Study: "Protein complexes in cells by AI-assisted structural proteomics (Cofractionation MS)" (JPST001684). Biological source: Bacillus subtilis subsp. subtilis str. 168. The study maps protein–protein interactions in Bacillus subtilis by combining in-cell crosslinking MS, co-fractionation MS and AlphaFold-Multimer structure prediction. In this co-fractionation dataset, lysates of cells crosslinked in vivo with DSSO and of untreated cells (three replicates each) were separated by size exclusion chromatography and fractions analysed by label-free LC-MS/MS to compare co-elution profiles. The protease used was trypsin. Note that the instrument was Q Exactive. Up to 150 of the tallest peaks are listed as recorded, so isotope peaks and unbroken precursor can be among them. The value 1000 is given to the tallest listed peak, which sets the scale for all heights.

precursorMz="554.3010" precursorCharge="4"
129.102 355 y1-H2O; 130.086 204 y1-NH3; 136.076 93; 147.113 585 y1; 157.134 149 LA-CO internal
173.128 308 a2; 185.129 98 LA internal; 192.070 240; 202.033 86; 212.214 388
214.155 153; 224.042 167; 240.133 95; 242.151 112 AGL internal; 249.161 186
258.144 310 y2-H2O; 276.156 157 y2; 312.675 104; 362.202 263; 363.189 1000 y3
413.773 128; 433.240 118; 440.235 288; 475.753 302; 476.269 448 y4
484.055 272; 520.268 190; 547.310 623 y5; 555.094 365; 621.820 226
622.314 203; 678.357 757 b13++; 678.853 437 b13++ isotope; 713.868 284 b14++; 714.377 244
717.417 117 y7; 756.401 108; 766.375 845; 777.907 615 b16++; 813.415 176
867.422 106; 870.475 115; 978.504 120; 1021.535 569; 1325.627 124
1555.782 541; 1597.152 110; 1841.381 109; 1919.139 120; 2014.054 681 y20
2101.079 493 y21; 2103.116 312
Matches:
- LSSGLRINRAGDDAAGLAISEK, 0.99
Mods: none
Calculated monoisotopic mass: 2213.1764 Da
Explained intensity: 51%
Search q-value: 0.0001
Source protein: Flagellin (hag, P02968)
Protein positions: 30-51
Protein's organism: Bacillus subtilis
Observed mass: 2213.175 Da